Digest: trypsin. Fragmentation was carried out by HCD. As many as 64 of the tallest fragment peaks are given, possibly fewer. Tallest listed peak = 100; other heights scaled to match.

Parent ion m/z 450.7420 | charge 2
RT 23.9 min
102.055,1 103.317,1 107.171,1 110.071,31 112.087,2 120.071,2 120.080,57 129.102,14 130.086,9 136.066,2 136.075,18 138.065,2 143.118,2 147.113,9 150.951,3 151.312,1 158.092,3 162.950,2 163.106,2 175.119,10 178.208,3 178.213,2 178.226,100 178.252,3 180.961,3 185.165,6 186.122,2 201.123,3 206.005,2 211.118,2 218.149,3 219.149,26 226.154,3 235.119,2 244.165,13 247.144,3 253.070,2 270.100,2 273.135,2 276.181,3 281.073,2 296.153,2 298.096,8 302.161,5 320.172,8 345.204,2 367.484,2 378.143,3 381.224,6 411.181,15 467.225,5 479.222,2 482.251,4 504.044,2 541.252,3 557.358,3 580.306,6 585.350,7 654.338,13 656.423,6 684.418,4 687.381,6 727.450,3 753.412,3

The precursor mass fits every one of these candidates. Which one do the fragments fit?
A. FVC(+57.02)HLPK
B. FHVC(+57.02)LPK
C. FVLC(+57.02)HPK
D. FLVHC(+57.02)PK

C, namely FVLC(+57.02)HPK.

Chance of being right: 99%
Identified fragments:
120.080,imm(F)
110.071,imm(H)
219.149,a2
411.181,internal LC(+57.02)H
129.102,y1-H2O
244.165,y2
654.338,y5
147.113,y1
130.086,y1-NH3
381.224,y3
247.144,b2
753.412,y6
226.154,y2-H2O
541.252,y4